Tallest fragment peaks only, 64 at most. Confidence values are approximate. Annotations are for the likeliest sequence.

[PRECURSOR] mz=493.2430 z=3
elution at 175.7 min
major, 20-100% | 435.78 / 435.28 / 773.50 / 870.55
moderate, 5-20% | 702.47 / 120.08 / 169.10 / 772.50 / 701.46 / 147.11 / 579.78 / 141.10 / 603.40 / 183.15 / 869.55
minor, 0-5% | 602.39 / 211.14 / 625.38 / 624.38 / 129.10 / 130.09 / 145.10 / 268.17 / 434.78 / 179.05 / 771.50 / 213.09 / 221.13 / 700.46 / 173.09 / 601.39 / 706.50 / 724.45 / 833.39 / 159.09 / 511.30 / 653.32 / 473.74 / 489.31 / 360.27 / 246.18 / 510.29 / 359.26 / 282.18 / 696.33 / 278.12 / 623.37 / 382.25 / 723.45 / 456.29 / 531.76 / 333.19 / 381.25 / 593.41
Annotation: 147.11 -> y(1) +K, 333.19 -> y(2) +W, 696.33 -> y(5) +DTF, 833.39 -> y(6) +H, 473.74 -> y(7)^2+ +L, 579.78 -> y(9)^2+ +PD, 653.32 -> y(10)^2+ +F, 173.09 -> b(2) +AT, 129.10 -> y(1)-H2O, 130.09 -> y(1)-NH3, 145.10 -> a(2), 120.08 -> imm. F, 159.09 -> imm. W
Ranking:
1. ATFPDLHDTFWK (90%)
Modified residues: none
Elemental formula: C71H96N16O19
Precursor error: +2.3 ppm
Share of listed intensity explained: 14%
Cleavages seen: 7 of 11
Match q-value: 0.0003
Residues whose order the peaks leave open: A1-T2, P4-D5, D8-F10

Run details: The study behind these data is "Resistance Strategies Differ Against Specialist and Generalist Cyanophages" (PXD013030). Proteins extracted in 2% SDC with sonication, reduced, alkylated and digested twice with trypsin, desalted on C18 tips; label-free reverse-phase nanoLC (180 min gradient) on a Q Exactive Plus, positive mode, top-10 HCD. Sample details: organism: Synechococcus; treatment: cyanophage infection. Enzymatic digestion was performed using trypsin. Fragmentation mode: HCD.